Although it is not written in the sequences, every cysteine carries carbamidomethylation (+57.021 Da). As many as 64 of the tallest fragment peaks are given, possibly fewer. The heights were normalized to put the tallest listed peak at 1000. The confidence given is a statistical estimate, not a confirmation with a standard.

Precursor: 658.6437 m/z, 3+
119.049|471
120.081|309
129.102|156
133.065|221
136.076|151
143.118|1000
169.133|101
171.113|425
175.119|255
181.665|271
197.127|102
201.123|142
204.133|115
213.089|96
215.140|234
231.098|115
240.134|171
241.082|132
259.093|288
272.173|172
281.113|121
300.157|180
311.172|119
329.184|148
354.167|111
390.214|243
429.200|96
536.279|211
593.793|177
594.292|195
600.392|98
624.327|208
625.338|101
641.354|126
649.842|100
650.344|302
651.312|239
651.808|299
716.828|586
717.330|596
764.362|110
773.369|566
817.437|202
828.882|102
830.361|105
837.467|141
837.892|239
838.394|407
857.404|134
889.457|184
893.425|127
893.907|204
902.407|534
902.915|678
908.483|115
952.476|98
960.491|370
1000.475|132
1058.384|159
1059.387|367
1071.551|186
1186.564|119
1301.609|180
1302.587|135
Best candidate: AVEEIMDDYAGRPHWGK
Reliability: near certain
Modified residues: none
Mass error: -0.4 ppm
Share of listed intensity explained: 60%
Backbone bonds with an ion: 11 of 16
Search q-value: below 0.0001
Precursor neutral mass: 1972.909 Da
Order taken from the database: A1-V2, A10-R12, P13-H14, G16-K17
Identified fragments:
204.133	y2
390.214	y3
624.327	y5
908.483	y8
1071.551	y9
536.279	y9^2
1186.564	y10
593.793	y10^2
1301.609	y11
651.312	y11^2
716.828	y12^2
773.369	y13^2
837.892	y14^2
902.407	y15^2
171.113	b2
300.157	b3
429.200	b4
129.102	y1-H2O
764.362	y13-H2O^2
828.882	y14-H2O^2
893.907	y15-NH3^2
143.118	a2
231.098	internal EE-CO
241.082	internal EE-H2O
259.093	internal EE
136.076	Y immonium
594.292	y10^2 M+1
651.808	y11^2 M+1
717.330	y12^2 M+1
838.394	y14^2 M+1
902.915	y15^2 M+1

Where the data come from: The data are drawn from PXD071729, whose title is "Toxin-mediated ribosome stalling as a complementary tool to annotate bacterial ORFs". The sample was taken from Mycobacterium tuberculosis H37Rv. Protease for the digest: trypsin. The instrument used was Orbitrap Eclipse.